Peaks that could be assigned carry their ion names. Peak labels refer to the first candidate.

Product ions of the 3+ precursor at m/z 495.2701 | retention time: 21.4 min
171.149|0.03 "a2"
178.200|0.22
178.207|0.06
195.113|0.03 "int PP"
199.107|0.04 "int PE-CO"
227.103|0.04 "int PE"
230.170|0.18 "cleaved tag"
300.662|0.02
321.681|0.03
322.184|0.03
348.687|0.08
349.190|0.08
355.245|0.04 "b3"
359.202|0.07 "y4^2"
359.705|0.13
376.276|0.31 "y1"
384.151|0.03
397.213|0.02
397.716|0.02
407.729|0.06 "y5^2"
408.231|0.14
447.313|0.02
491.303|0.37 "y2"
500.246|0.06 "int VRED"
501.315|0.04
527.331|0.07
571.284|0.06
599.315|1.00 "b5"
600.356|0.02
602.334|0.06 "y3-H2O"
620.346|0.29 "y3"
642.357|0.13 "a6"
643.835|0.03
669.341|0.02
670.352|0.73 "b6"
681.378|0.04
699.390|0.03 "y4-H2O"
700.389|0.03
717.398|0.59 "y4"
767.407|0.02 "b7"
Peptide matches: {"VVREDAPPEDK(+229.16)": "99%"}
Modified residues: a TMT 6/10/11-plex tag on K11 | Chemical formula: C61[13C]4H107N16[15N]O22 | Monoisotopic mass: 1482.7881 Da | Mass error: +0.2 ppm | Share of listed intensity explained: 77% | Taxon: Mus musculus | Precursor neutral mass: 1482.788 Da | Order taken from the database: V1-R3, E4-D5

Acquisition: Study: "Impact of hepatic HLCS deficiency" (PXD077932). Sample organism: Mus musculus. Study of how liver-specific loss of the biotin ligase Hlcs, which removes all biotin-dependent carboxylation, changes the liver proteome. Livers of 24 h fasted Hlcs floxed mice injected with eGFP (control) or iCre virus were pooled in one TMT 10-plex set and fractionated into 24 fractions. Conditions of this sample: run type: fraction series; material: liver; genotype: Hlcs floxed; time: 24 h fasted; tmt mix: eGFP-injected control and iCre-injected Hlcs liver knockout; fraction: 21. Protein cleavage by trypsin. Instrument and fragmentation method: Orbitrap Fusion Lumos, HCD.